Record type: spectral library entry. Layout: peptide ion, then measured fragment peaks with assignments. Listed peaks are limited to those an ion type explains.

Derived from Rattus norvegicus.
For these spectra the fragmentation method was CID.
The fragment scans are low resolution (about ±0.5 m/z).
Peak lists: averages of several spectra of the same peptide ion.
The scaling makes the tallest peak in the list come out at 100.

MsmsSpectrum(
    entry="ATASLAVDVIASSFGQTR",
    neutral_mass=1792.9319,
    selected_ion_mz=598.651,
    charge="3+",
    mass_to_charge=np.array([276.3, 404.3, 426.2, 444.3, 461.3, 462.3, 506.7, 584.7, 608.3, 609.3, 614.5, 658.4, 782.4, 811.6, 853.4]),
    h=np.array([21, 19, 21, 36, 100, 24, 27, 95, 25, 14, 24, 45, 39, 51, 17]),
    ann=["y2", "y3", "b5-H2O", "b5", "y4", "y4 isotope", "b11 2+", "b13-H2O 2+", "y5", "y5 isotope", "b7", "b14-H2O 2+", "y7", "y16 2+", "y8"]
)
Certainty: 99%

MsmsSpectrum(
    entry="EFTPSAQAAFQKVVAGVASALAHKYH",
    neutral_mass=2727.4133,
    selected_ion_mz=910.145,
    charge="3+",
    mass_to_charge=np.array([584.4, 655.2, 768.5, 784.6, 818.5, 839.4, 858.6, 949.3, 984.7, 997.5, 1048.8, 1084.2, 1127.8, 1153.5, 1176.4, 1205.8, 1226.7, 1287.5]),
    h=np.array([6, 6, 4, 100, 37, 3, 12, 9, 14, 5, 12, 6, 8, 4, 62, 11, 6, 15]),
    ann=["y4", "y5", "y6", "y23 3+", "y24 3+", "y7", "b25 3+", "y18 2+", "y19 2+", "y9", "y20 2+", "y21 2+", "y22 2+", "y11", "y23 2+", "b24 2+", "y24 2+", "b25 2+"]
)
Certainty: 99%

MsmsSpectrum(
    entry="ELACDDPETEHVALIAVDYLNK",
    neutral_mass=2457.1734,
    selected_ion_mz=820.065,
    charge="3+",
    mass_to_charge=np.array([537.4, 652.4, 705.7, 739.6, 751.5, 752.6, 762.8, 793.5, 805.5, 854.6, 895.0, 906.7, 935.5, 961.4, 1021.7, 1048.6, 1073.2, 1099.7, 1108.5, 1392.6]),
    h=np.array([17, 43, 19, 56, 74, 28, 20, 19, 17, 21, 28, 97, 40, 69, 63, 18, 63, 18, 100, 23]),
    ann=["y4", "y5", "b13 2+", "y20 3+", "y6", "y6 isotope", "b14 2+", "y14 2+", "y7-NH3", "b16 2+", "b17-H2O 2+", "y16 2+", "y8", "b18 2+", "y18 2+", "y9", "y19 2+", "b20 2+ or y20-H2O 2+", "y20 2+", "b13-H2O"]
)
Certainty: 99%

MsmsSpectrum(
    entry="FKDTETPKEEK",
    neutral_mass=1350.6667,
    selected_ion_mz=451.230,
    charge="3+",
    mass_to_charge=np.array([258.2, 276.1, 366.3, 430.7, 445.3, 481.3, 530.0, 539.0, 621.4, 630.4, 722.3]),
    h=np.array([15, 23, 14, 3, 10, 8, 51, 100, 6, 6, 3]),
    ann=["b2-H2O or y2-H2O", "y2 or b2", "y6 2+", "y7 2+", "parent-H2O 3+", "y8 2+", "b9-H2O 2+ or y9-H2O 2+", "y9 2+ or b9 2+", "b5", "y5", "b6"]
)
Certainty: 99%

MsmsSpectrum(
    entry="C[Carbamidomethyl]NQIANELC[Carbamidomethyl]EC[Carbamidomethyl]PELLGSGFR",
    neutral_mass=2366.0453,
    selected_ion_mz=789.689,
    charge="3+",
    mass_to_charge=np.array([379.2, 466.3, 505.3, 516.2, 523.3, 524.3, 568.4, 587.3, 616.8, 632.8, 636.4, 696.7, 701.3, 703.8, 713.1, 749.4, 769.5, 809.8, 813.2, 830.3, 833.9, 857.6, 866.5, 890.8, 914.1, 917.4, 922.8, 926.4, 943.3, 951.6, 957.5, 975.5, 976.5, 995.1, 1014.5, 1097.0, 1103.4, 1135.5, 1232.4, 1233.3, 1264.7, 1392.4, 1393.5]),
    h=np.array([16, 18, 12, 15, 100, 14, 20, 16, 8, 7, 25, 12, 14, 7, 26, 11, 14, 9, 7, 13, 9, 8, 40, 15, 12, 6, 78, 26, 22, 21, 9, 55, 19, 18, 10, 19, 10, 12, 17, 7, 6, 22, 9]),
    ann=["y3", "y4", "y5-H2O", "b4", "y5", "y5 isotope", "y10 2+", "b5", "b10 2+", "y11 2+", "y6", "b11 2+", "b6", "y12-H2O 2+", "y12 2+", "y7", "y13 2+", "b13 2+", "b7-NH3", "b7", "y14 2+", "b14-H2O 2+", "b14 2+", "y15 2+", "b15-H2O 2+", "y16-H2O 2+", "b15 2+", "y16 2+ or b8-NH3", "b8", "b16 2+", "y9-H2O", "y9", "y9 isotope", "b17 2+", "b18-H2O 2+", "b19 2+", "b9", "y10", "b10", "b10 isotope", "y11", "b11", "b11 isotope"]
)
Certainty: 99%